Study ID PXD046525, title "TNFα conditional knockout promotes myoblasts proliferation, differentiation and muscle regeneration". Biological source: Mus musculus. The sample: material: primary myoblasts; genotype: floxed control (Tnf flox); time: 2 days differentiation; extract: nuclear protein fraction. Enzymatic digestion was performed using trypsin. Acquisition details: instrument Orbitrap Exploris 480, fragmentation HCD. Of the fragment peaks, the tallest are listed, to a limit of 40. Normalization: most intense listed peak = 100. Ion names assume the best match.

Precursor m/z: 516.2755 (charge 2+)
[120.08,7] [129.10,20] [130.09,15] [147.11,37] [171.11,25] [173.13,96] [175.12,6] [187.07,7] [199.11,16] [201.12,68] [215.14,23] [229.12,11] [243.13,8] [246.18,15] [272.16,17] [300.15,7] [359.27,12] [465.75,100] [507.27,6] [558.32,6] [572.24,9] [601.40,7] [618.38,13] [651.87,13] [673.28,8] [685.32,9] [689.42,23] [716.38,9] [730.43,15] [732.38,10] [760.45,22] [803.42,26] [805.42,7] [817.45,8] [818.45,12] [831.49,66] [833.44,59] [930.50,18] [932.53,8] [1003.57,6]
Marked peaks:
147.11  y1 +K
246.18  y2 +V
359.27  y3 +L
601.40  y5 +EI
730.43  y6 +E
833.44  y7 +C
930.50  y8 +P
465.75  y8++
199.11  b2 +TP
673.28  b6
129.10  y1-H2O
130.09  y1-NH3
171.11  a2
507.27  parent-H2O++
572.24  int PCEEI
Suggested sequence: TPCEEILVK
P(correct): 0.99
Competing matches: n/a
Modified residues: none
Elemental formula: C45H78N10O15S
Calculated mass: 1030.5369 Da
Mass error: -0.4 ppm
Matched intensity: 43%
Bond coverage: 7 of 8
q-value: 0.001
Protein's organism: Mus musculus
Order not fixed by the main ion series: E5-I6